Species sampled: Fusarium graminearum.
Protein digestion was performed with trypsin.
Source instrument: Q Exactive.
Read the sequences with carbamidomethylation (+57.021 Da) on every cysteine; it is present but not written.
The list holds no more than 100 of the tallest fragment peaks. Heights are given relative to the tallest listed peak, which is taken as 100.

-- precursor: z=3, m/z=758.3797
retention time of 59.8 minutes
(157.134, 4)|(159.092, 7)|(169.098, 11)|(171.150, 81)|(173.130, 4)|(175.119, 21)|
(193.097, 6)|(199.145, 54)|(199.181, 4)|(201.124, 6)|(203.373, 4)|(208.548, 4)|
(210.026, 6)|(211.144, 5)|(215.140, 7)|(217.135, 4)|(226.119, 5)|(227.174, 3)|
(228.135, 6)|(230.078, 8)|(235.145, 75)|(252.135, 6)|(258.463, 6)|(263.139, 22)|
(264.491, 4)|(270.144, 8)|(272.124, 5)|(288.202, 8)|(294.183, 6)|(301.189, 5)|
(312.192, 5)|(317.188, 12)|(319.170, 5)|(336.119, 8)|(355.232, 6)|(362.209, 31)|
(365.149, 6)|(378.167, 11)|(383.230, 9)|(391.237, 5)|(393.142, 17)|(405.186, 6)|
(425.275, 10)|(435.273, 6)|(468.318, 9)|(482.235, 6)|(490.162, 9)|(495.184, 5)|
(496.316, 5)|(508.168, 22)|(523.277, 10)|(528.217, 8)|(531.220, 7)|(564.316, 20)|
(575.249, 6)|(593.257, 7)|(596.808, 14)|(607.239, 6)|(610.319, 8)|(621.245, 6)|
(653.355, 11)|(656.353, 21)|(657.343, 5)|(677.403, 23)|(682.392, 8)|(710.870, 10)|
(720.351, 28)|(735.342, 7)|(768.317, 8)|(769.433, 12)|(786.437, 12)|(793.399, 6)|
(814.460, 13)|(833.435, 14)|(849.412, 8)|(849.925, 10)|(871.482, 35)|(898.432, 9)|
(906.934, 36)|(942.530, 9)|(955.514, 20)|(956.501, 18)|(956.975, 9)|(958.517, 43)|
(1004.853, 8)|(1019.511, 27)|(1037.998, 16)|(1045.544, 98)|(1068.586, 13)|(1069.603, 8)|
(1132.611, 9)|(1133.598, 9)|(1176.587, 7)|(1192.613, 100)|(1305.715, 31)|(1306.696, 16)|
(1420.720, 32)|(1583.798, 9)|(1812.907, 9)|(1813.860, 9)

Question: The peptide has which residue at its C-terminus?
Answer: Arginine, R.

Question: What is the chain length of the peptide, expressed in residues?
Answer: The peptide has 20 residues.

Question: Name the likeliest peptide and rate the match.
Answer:
- VVYVDGGYDLFSSGHIEFLR (prob. 99%)

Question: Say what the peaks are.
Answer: y1 175.12, y2 288.20, y3 435.27, y4 564.32, y5 677.40, y6 814.46, y7 871.48, y8 958.52, y9 1045.54, y9²⁺ 523.28, y10 1192.61, y10²⁺ 596.81, y11 1305.72, y11²⁺ 653.36, y12 1420.72, y12²⁺ 710.87, y13 1583.80, y15²⁺ 849.41, y16²⁺ 906.93, y18²⁺ 1038.00, b2 199.15, b3 362.21, y16-NH3²⁺ 898.43, a2 171.15, int. DGG 230.08, int. VY-CO 235.15, int. VY 263.14, int. VDG 272.12, int. GYD 336.12, int. YVD 378.17, int. DGGY 393.14

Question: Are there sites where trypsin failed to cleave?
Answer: No.

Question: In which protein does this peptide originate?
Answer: ethanolamine-phosphate cytidylyltransferase (FUG_LOCUS542041, A0A4E9EMP7, Gibberella zeae), residues 252 to 271 (other genes whose proteins hold it: 1).

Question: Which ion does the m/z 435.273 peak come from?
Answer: The ion y3 gives the peak at m/z 435.273; it corresponds to the last 3 residues (FLR), charge 1+.

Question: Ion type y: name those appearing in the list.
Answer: y1, y2, y3, y4, y5, y6, y7, y8, y9, y10, y11, y12, y13, y15, y16 and y18.